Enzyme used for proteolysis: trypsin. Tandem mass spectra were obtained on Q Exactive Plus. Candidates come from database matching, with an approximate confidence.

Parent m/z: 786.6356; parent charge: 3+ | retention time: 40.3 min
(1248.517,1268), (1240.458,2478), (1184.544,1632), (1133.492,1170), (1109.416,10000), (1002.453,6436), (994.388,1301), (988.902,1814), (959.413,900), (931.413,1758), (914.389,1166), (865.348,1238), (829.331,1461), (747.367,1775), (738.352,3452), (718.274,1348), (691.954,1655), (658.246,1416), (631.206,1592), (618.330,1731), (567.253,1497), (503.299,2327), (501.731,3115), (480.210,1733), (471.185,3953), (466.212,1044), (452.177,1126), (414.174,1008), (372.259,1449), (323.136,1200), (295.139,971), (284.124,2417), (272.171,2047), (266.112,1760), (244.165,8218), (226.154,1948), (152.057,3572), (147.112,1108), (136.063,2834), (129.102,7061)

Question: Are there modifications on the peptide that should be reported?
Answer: Yes. What should be reported: phosphorylation on S13.

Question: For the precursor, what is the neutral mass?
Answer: It is 2356.885 Da, since (m/z − 1.00728) × 3 gives that value.

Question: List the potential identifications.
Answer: EGPGEEHFEDMAS(+79.97)DEDMKPK, 0.99

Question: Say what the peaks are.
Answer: 129.102 (y1-H2O) | 147.112 (y1) | 226.154 (y2-H2O) | 244.165 (y2) | 266.112 (b3-H2O) | 284.124 (b3) | 323.136 (b4-H2O) | 372.259 (y3) | 414.174 (int(EHF)) | 452.177 (b5-H2O) | 466.212 (y8-H3PO4^2) | 501.731 (y9-H3PO4^2) | 503.299 (y4) | 567.253 (y10-H3PO4^2) | 618.330 (y5) | 718.274 (b7-H2O) | 747.367 (y6) | 865.348 (b8-H2O) | 931.413 (y8-H3PO4) | 988.902 (y17-H3PO4^2) | 994.388 (b9-H2O) | 1002.453 (y9-H3PO4) | 1109.416 (b10-H2O) | 1133.492 (y10-H3PO4) | 1240.458 (b11-H2O) | 1248.517 (y11-H3PO4)

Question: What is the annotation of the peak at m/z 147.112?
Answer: m/z 147.112: y1, the last residue (K), charge 1+.

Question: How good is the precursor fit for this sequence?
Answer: The computed m/z is 786.6361; the error is therefore -0.7 ppm.

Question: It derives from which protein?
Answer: AT-rich interactive domain-containing protein 3A (ARID3A, Q99856), residues 107 to 126.